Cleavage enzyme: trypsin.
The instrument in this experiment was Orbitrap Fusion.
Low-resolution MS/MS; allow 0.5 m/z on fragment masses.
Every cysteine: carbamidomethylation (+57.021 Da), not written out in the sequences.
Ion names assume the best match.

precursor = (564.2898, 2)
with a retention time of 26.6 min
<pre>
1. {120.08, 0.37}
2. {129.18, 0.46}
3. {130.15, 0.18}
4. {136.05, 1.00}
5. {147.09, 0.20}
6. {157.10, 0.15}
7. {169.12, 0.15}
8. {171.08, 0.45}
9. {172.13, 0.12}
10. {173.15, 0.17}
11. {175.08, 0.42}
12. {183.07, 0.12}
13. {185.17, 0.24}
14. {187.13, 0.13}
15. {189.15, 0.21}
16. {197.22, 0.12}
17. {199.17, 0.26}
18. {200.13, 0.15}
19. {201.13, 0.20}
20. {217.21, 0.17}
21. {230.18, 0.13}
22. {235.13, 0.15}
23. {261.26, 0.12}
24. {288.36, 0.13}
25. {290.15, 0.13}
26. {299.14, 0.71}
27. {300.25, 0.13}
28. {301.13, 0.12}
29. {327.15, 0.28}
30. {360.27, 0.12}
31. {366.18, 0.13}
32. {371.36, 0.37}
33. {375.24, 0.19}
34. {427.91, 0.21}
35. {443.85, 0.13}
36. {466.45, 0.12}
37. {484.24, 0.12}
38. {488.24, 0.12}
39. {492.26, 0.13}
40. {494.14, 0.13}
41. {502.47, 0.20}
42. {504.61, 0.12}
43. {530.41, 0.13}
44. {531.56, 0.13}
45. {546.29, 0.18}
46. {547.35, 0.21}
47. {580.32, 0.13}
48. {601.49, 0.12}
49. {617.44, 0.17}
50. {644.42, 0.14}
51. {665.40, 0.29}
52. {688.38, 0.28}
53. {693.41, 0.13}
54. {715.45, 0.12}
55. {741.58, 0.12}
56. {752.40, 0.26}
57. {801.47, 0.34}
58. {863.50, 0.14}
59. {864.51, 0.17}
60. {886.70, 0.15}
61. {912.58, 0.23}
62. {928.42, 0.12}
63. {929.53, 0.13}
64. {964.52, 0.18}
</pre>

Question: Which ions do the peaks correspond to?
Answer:
ion	m/z
y1	147.09
y2	261.26
y3	375.24
y4	488.24
y5	617.44
y6	688.38
y7	801.47
y8	964.52
b2	327.15
y1-H2O	129.18
a2	299.14

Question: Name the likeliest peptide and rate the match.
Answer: YYLAEINNK (prob. 99%)

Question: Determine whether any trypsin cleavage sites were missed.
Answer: No.